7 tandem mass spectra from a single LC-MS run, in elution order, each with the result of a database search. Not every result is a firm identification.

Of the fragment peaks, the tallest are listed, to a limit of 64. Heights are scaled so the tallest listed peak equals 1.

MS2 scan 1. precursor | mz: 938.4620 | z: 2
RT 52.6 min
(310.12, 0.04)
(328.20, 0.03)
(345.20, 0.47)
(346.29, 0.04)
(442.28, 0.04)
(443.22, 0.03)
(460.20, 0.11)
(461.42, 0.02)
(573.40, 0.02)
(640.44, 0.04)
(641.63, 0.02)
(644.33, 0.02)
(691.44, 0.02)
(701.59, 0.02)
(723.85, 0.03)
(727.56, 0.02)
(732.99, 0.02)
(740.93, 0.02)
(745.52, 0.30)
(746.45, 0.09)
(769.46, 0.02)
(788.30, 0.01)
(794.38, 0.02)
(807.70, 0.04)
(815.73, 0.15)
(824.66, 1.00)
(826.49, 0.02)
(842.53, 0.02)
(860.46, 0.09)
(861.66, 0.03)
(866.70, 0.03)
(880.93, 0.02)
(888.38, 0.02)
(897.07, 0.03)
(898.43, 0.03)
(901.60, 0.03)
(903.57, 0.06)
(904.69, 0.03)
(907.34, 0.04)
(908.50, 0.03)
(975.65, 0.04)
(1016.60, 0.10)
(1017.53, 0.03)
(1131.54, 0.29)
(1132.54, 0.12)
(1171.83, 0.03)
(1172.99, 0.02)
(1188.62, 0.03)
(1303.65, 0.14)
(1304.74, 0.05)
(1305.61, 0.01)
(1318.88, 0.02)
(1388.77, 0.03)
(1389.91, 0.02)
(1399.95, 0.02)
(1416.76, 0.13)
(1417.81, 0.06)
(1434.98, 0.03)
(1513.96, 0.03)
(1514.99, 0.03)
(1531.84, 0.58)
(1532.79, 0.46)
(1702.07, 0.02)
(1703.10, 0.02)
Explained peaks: y3-NH3 (328.20); y3 (345.20); y4-H2O (442.28); y4 (460.20); y5 (573.40); y7 or b7 (745.52); y15-H2O++ (815.73); y15++ (824.66); y8-H2O (842.53); y8 (860.46); y8 isotope (861.66); b8 (901.60); y9 (975.65); b9 (1016.60); b9 isotope (1017.53); b10 or y10 (1131.54); y11 (1188.62); b12 (1303.65); b12 isotope (1304.74); a13 (1388.77); b13 (1416.76); b13 isotope (1417.81); b14-H2O (1513.96); b14 (1531.84); b14 isotope (1532.79); b16 (1702.07); b16 isotope (1703.10)
Putative IDs: {"VEPSQFGRDDTALN(+0.98)GIR": "almost certain, 98%"}
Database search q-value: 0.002
Organism: Gallus gallus

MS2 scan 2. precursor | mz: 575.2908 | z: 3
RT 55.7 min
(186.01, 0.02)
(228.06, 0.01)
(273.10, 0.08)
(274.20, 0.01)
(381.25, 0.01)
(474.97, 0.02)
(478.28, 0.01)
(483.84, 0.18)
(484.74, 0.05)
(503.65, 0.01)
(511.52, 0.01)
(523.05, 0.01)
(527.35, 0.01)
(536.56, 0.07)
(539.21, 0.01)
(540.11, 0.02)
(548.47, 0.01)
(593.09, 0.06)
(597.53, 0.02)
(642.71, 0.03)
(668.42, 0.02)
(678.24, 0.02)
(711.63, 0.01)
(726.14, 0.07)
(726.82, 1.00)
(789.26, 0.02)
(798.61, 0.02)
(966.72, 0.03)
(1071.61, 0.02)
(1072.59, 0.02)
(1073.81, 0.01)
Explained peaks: b2 (273.10); y8++ (536.56); b5 (540.11); y9++ (593.09); y10++ (642.71); y11++ (678.24); b12++ or y12++ (726.82)
Putative IDs: {"(+57.02)-TNPAVIPIEC(+57.02)HYPR": "less likely, 35%"}

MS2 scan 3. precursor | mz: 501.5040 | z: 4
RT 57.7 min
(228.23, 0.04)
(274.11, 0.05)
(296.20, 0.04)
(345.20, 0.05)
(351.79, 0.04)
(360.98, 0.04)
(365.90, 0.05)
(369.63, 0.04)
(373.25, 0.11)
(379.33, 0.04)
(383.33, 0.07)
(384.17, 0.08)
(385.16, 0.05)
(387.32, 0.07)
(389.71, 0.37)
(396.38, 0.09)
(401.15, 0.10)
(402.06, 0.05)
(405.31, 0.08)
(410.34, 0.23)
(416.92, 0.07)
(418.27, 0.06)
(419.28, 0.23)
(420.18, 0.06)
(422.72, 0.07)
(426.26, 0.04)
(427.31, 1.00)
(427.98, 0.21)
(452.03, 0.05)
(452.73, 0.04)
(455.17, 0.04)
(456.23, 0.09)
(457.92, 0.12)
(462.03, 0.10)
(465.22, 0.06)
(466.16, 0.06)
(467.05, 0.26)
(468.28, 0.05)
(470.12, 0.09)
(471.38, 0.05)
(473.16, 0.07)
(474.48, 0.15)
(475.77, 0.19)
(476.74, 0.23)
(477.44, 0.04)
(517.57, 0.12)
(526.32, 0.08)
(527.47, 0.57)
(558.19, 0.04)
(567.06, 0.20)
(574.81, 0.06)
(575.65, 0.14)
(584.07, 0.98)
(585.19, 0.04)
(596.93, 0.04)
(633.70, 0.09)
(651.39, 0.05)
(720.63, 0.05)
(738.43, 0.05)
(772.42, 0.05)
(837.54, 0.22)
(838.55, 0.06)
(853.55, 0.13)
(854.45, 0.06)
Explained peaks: nothing assigned
Putative IDs: no reliable match

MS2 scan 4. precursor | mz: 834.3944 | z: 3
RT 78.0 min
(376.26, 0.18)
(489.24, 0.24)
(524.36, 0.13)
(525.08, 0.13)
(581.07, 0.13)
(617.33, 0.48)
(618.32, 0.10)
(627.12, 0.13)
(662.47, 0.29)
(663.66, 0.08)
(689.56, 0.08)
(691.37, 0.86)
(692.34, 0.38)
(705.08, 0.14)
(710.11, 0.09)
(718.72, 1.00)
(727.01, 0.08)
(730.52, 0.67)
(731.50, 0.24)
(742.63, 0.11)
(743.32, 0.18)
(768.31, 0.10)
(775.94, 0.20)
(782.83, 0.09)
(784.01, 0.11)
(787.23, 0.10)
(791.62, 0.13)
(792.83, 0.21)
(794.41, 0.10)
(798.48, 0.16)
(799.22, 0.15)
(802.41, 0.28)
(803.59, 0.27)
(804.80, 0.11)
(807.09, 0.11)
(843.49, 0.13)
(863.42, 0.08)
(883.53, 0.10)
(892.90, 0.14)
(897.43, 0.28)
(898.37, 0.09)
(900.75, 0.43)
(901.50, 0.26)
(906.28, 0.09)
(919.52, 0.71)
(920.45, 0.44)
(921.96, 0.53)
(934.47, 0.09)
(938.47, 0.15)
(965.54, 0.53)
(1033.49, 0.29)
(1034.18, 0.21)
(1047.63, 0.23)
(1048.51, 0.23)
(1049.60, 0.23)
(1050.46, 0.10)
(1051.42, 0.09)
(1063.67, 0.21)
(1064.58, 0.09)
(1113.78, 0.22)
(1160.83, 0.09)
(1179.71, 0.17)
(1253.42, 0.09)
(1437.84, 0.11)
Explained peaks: y4-H2O (489.24); y9++ (524.36); y10++ (581.07); b12-H2O++ (662.47); y6 (691.37); y6 isotope (692.34); y13++ (718.72); y14++ (775.94); y7-H2O or y15-H2O++ (802.41); b7-NH3 (863.42); y16++ (892.90); b16++ (906.28); y8 (919.52); y8 isotope (920.45); y17++ (921.96); b8-NH3 (934.47); y19++ (1033.49); y9 (1047.63); y20++ (1113.78); y10 (1160.83)
Putative IDs: {"QFC(+57.02)HSGYAN(+0.98)GFALKVEPSQFGR": "highly likely, 95%"}
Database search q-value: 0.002
Organism: Gallus gallus

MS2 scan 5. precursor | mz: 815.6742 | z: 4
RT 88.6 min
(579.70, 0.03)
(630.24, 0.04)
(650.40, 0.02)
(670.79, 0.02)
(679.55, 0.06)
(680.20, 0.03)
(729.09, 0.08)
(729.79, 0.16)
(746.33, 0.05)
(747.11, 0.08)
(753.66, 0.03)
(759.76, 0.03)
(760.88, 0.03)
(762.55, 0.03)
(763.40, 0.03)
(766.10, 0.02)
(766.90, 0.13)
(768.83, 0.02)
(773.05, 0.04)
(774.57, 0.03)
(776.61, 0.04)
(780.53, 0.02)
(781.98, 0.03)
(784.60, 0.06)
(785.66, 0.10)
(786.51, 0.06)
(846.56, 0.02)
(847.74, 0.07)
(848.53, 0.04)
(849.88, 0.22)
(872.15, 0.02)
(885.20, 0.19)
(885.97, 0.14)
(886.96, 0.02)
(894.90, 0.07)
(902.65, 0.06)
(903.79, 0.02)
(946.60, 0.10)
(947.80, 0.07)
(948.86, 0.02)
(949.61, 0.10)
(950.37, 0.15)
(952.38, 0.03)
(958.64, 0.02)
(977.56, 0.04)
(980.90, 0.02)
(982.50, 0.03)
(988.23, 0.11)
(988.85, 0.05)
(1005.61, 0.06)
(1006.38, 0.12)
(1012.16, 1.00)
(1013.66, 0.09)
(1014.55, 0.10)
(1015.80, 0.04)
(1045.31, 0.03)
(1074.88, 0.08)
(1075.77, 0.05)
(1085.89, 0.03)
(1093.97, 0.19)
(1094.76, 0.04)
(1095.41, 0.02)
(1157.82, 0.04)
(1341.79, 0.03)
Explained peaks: nothing assigned
Putative IDs: no confident match

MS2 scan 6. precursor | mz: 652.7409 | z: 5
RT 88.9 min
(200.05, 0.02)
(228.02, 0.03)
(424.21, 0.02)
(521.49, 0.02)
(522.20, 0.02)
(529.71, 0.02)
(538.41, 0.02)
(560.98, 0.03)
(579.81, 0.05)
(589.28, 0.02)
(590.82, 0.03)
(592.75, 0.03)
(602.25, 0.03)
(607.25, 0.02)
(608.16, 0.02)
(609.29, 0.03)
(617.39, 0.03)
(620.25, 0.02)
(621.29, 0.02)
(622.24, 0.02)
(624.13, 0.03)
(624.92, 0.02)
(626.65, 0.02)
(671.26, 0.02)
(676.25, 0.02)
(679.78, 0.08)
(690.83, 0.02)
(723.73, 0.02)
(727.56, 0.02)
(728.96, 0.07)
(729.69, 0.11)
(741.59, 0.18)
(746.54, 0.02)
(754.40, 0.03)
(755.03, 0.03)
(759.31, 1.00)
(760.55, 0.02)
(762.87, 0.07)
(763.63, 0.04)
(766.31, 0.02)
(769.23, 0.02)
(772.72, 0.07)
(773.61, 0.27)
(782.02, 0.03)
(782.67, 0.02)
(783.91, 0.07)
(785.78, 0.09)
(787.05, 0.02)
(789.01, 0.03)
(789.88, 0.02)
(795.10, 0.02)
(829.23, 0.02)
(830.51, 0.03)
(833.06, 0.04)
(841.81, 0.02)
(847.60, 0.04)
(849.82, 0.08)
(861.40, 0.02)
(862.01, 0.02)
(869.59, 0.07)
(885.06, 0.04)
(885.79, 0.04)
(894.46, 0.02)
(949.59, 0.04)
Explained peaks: a2 (200.05); b2 (228.02); y19+++ (729.69); b8-NH3 (759.31); b15-NH3++ (773.61); b15++ (782.02); y14++ (785.78); y15++ (849.82); y16++ (885.06); y17++ (949.59)
Putative IDs: {"(+57.02)-AVAGSHPVAVQC(+57.02)QEAQLVVTVHRDLFGTGR": "less likely, 20%", "AVAGSH(+57.02)PVAVQC(+57.02)QEAQLVVTVHRDLFGTGR": "less likely, 10%"}
The peaks do not settle the modification site.

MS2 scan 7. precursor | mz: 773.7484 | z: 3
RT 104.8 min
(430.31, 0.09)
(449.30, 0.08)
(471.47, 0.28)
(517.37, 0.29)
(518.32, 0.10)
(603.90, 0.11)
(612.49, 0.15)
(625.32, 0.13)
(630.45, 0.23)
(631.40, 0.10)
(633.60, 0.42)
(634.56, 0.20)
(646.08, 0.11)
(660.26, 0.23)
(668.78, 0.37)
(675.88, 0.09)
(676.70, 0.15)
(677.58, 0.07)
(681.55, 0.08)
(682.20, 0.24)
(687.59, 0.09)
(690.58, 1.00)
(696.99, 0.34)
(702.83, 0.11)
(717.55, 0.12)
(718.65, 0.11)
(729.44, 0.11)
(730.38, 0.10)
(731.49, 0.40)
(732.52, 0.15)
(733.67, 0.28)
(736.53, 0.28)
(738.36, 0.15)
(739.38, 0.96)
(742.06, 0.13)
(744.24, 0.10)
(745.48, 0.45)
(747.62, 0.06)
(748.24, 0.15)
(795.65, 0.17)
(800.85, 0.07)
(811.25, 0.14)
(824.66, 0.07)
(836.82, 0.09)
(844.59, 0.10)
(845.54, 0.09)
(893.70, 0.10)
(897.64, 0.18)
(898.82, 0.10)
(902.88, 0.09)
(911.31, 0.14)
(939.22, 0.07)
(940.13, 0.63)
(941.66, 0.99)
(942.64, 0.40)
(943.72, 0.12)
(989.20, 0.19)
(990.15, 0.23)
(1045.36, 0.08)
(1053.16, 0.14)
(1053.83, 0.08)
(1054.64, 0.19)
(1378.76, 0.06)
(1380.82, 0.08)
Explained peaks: y4 (430.31); y9++ (471.47); y5 (517.37); y5 isotope (518.32); y6 (630.45); y6 isotope (631.40); b11++ (633.60); y13++ or b13-H2O++ (729.44); y7 (731.49); y7 isotope (732.52); b13++ (738.36); y14++ (811.25); y8 (844.59); y16++ (911.31); y9 (941.66); y9 isotope (942.64); y18++ (989.20); y19++ (1053.16); y10 (1054.64); b12 (1378.76)
Putative IDs: {"ITQVGSLYHEDLPITLSAALR, carrying a sodium ion in place of a proton (+21.982 Da) at an undetermined site": "highly likely, 90%"}

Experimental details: Derived from Gallus gallus. The peptides result from digestion with trypsin. Measurements were performed with LTQ Orbitrap Velos as the instrument. MS2 resolution: low (0.5 m/z tolerance).